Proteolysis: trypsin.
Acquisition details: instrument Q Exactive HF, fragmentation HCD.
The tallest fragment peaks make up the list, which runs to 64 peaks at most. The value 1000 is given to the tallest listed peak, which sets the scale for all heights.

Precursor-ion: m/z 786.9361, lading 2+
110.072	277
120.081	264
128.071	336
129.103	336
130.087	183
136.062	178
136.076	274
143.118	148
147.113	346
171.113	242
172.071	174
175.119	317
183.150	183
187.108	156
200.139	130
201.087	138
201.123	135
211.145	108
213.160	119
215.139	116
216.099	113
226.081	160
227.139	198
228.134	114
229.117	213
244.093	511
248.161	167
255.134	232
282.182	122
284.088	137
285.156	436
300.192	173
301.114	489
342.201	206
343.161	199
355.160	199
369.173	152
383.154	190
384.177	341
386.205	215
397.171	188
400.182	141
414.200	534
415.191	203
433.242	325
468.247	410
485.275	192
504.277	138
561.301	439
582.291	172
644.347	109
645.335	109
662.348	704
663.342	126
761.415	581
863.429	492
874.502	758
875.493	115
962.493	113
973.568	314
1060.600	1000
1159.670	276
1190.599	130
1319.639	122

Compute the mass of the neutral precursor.
Take the m/z, subtract 1.00728, multiply what remains by 2, and you get 1571.858 Da.

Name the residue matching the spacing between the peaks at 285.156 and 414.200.
Spacing 129.044 -> glutamate (E), residue mass 129.043.

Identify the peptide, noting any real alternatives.
LGNEVSVLVTGANATK (prob. 99%)

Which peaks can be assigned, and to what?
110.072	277 unassigned
120.081	264 unassigned
128.071	336 unassigned
129.103	336 y1-H2O
130.087	183 y1-NH3
136.062	178 unassigned
136.076	274 unassigned
143.118	148 a2
147.113	346 y1
171.113	242 b2
172.071	174 int. GN
175.119	317 unassigned
183.150	183 unassigned
187.108	156 int. VS
200.139	130 unassigned
201.087	138 unassigned
201.123	135 int. VT
211.145	108 unassigned
213.160	119 int. VL
215.139	116 unassigned
216.099	113 int. NE-CO
226.081	160 int. NE-H2O
227.139	198 unassigned
228.134	114 unassigned
229.117	213 int. EV
244.093	511 int. NE
248.161	167 y2
255.134	232 unassigned
282.182	122 int. SVL-H2O
284.088	137 unassigned
285.156	436 b3
300.192	173 int. SVL
301.114	489 int. GNE
342.201	206 unassigned
343.161	199 int. NEV
355.160	199 unassigned
369.173	152 unassigned
383.154	190 unassigned
384.177	341 unassigned
386.205	215 a4
397.171	188 b4-NH3
400.182	141 int. GNEV
414.200	534 b4
415.191	203 unassigned
433.242	325 y4
468.247	410 unassigned
485.275	192 unassigned
504.277	138 y5
561.301	439 y6
582.291	172 b6-H2O
644.347	109 unassigned
645.335	109 unassigned
662.348	704 y7
663.342	126 unassigned
761.415	581 y8
863.429	492 unassigned
874.502	758 y9
875.493	115 unassigned
962.493	113 unassigned
973.568	314 y10
1060.600	1000 y11
1159.670	276 y12
1190.599	130 unassigned
1319.639	122 unassigned

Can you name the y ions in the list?
y1, y2, y4, y5, y6, y7, y8, y9, y10, y11 and y12.

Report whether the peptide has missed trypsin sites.
Count: 0.